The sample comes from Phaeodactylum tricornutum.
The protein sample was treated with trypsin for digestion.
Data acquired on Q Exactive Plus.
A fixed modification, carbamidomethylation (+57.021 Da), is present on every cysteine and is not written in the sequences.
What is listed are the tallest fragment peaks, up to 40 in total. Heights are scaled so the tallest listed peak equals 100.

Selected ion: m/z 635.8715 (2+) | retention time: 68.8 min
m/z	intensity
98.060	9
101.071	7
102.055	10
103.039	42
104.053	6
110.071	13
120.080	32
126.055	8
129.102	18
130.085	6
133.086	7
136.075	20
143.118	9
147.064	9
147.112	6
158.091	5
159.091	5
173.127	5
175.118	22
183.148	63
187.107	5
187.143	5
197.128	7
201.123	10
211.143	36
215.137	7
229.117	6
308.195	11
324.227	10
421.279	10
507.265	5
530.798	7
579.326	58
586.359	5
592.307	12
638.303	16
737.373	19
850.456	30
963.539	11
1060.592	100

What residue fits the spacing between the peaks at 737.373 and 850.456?
Gap: 113.083 | Match: leucine or isoleucine (L/I) | Residue mass: 113.084

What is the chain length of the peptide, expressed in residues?
Length: 11 residues.

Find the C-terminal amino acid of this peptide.
Arginine [R].

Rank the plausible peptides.
1) LPPILVMQFGR | confident

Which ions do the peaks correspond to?
101.071 (immonium Q) | 104.053 (immonium M) | 120.080 (immonium F) | 158.091 (y1-NH3) | 175.118 (y1) | 183.148 (a2) | 211.143 (b2) | 308.195 (b3) | 324.227 (internal PIL) | 421.279 (b4) | 507.265 (y4) | 530.798 (y9^2) | 579.326 (y10^2) | 638.303 (y5) | 737.373 (y6) | 850.456 (y7) | 963.539 (y8) | 1060.592 (y9)

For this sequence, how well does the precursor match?
From the calculated m/z, 635.8707, an error of +1.3 ppm follows.

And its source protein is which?
Ubiquitin carboxyl-terminal hydrolase (PHATRDRAFT_29340, B7G630), residues 319 to 329.

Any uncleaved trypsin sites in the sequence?
The peptide contains none.

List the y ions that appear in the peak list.
y1, y4, y5, y6, y7, y8, y9 and y10.